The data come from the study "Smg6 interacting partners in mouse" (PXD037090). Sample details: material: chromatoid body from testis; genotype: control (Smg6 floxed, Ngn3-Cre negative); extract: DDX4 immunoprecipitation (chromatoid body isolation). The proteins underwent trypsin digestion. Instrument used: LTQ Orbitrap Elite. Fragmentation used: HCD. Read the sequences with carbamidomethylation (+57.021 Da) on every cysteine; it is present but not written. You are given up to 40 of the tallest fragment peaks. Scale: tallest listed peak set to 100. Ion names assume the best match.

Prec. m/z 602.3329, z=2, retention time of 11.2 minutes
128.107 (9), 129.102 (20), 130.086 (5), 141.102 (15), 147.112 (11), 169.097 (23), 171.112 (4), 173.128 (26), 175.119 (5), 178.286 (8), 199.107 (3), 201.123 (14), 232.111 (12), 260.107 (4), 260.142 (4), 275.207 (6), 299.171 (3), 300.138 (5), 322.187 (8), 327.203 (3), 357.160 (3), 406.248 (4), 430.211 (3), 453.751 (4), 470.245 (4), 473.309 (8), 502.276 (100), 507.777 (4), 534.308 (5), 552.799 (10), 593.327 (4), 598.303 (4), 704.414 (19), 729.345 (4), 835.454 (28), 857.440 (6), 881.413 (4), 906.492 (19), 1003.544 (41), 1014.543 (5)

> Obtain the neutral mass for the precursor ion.
1202.651 Da, found by subtracting 1.00728 from the m/z and multiplying the difference by 2.

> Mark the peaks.
- 147.112: y1
- 275.207: y2
- 406.248: y3
- 534.308: y4
- 704.414: y6
- 835.454: y7
- 906.492: y8
- 453.751: y8^2
- 1003.544: y9
- 502.276: y9^2
- 552.799: y10^2
- 201.123: b2
- 129.102: y1-H2O
- 130.086: y1-NH3
- 173.128: a2
- 593.327: prec-H2O^2
- 141.102: PA-CO internal
- 169.097: PA internal
- 171.112: GI internal
- 199.107: TP internal
- 232.111: QM-CO internal
- 260.107: QM internal
- 260.142: MK internal
- 299.171: GIQ internal
- 300.138: PAM internal
- 357.160: PAMG internal
- 430.211: MGIQ internal
- 470.245: PAMGI internal
- 598.303: PAMGIQ internal

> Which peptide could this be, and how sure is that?
VTPAMGIQMKK
ID confidence: high, 99%
Lower-ranked matches: none close

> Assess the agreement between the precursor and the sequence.
The deviation from the calculated m/z of 602.3330 is -0.2 ppm.